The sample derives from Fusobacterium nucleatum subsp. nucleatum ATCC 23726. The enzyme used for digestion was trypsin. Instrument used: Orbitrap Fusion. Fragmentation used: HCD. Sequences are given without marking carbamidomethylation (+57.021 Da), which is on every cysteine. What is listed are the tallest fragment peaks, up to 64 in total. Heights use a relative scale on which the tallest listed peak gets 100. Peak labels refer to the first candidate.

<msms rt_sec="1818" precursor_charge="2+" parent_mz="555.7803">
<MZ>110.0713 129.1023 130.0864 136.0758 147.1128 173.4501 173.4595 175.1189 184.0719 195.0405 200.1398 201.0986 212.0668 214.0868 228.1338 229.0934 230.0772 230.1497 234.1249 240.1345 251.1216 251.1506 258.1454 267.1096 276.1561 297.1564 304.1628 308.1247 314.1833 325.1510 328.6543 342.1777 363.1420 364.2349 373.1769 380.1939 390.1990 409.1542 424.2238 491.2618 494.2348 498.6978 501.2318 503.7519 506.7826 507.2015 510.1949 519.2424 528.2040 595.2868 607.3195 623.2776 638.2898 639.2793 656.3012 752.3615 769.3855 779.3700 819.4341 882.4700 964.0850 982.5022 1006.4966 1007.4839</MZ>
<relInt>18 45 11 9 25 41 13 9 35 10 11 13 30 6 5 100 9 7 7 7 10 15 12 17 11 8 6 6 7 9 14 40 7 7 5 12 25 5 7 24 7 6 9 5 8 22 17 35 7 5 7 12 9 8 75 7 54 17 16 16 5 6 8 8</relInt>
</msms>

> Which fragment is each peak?
y_1 +K: 147.1128
y_2 +E: 276.1561
y_3 +N: 390.1990
y_4 +E: 519.2424
y_5 +H: 656.3012
y_5(2+): 328.6543
y_6 +I: 769.3855
y_7 +I: 882.4700
b_2 +NN: 229.0934
b_3 +I: 342.1777
y_1-H2O: 129.1023
y_1-NH3: 130.0864
y_2-H2O: 258.1454
y_3-NH3: 373.1769
y_4-H2O: 501.2318
y_4-H2O(2+): 251.1216
y_5-H2O: 638.2898
y_5-NH3: 639.2793
y_6-NH3: 752.3615
b_2-NH3: 212.0668
b_3-NH3: 325.1510
a_2: 201.0986
a_3: 314.1833
int NI-CO: 200.1398
int NI: 228.1338
int IH: 251.1506
int HE: 267.1096
int IIH: 364.2349
int IHE: 380.1939
int IHEN: 494.2348
int HENE: 510.1949
immonium H: 110.0713

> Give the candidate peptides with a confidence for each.
1. NNIIHENEK 0.99

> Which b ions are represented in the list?
b2 and b3.

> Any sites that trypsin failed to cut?
Count: 0.

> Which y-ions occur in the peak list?
y1, y2, y3, y4, y5, y6 and y7.

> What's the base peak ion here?
It is b_2 at m/z 229.0934: the first 2 residues (NN), charge 1+.